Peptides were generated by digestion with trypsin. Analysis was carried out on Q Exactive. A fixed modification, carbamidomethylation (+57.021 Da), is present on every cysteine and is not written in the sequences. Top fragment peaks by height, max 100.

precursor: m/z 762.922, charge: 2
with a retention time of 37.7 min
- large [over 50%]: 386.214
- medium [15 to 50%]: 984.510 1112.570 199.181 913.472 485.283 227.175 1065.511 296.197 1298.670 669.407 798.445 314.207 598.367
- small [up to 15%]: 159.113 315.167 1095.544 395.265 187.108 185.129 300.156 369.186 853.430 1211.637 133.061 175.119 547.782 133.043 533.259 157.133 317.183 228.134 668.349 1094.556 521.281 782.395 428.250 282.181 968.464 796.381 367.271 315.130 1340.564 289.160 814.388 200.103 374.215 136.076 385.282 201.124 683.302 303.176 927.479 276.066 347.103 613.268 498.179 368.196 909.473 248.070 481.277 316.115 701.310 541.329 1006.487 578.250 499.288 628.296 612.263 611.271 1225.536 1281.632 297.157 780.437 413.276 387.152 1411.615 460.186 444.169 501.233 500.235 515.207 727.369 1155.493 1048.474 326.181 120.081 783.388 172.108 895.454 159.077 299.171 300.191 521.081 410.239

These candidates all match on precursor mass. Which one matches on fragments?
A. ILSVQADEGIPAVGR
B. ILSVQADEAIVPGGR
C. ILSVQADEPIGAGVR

The answer is B.

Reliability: 99%
Peak identities: y_4 (386.214), y_10 (984.510), y_11 (1112.570), a_2 (199.181), y_9 (913.472), y_5 (485.283), b_2 (227.175), b_3-H2O (296.197), y_13 (1298.670), y_7 (669.407), y_8 (798.445), b_3 (314.207), y_6 (598.367), int(SV-CO) (159.113), int(SVQ) (315.167), y_11-NH3 (1095.544), b_4-H2O (395.265), int(SV) (187.108), int(AI) (185.129), y_4-NH3 (369.186), y_12 (1211.637), y_1 (175.119), y_11-H2O++ (547.782), int(AI-CO) (157.133), int(VQ) (228.134), y_11-H2O (1094.556), int(LSVQ) (428.250), int(LSV-H2O) (282.181), int(QAD) (315.130), y_3 (289.160), int(QA) (200.103), a_4 (385.282), int(LS) (201.124), b_9 (927.479), b_9-H2O (909.473), int(ADE) (316.115), b_5 (541.329), y_13-NH3 (1281.632), int(SVQ-H2O) (297.157), y_8-H2O (780.437), b_4 (413.276), int(ADEA) (387.152), int(QADE) (444.169), int(QA-CO) (172.108), y_9-H2O (895.454), int(VQA) (299.171), int(LSV) (300.191)